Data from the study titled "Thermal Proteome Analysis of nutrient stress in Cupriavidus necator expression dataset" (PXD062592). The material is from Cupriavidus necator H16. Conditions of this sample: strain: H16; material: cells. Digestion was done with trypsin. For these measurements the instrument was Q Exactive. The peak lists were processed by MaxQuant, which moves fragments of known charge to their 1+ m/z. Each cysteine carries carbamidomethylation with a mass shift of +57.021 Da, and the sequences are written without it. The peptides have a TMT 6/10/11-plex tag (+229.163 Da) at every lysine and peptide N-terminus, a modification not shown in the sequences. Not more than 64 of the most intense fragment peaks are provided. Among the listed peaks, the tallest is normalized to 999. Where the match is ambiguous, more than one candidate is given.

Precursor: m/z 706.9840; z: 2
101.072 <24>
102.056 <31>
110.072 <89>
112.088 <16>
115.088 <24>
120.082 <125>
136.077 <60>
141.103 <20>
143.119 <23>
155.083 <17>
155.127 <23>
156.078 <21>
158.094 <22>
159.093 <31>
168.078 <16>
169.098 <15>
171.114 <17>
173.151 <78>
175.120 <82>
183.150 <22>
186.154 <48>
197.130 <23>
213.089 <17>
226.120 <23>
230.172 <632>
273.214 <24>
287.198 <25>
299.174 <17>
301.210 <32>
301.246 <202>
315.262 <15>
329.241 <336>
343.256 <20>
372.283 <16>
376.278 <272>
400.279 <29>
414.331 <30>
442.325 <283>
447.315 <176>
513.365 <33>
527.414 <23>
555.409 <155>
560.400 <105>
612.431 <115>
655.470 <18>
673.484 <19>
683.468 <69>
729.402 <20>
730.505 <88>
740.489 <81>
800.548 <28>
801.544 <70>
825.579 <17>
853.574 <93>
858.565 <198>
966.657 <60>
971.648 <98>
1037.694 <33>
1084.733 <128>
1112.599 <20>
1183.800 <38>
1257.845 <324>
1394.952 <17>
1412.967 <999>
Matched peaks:
143.119,LG-CO internal
171.114,LG internal
230.172,tag ion
299.174,LGAG internal
301.246,a1
329.241,b1
376.278,y1
414.331,a2
442.325,b2
447.315,y2
527.414,a3
555.409,b3
560.400,y3
612.431,b4
655.470,y4-H2O
673.484,y4
683.468,b5
730.505,y5
740.489,b6
801.544,y6
825.579,a7
853.574,b7
858.565,y7
966.657,b8
971.648,y8
1037.694,b9
1084.733,y9
1412.967,parent
Candidate peptides:
  VLLGAGLLAK (prob. 99%)
Mods: only the fixed ones; Formula: C61[13C]8H123N13[15N]2O15; Monoisotopic mass: 1411.9532 Da; Precursor mass error: +0.2 ppm; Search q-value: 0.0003; Precursor neutral mass: 1411.953 Da; Cleavage: one end was not made by the enzyme; Order not fixed by the main ion series: none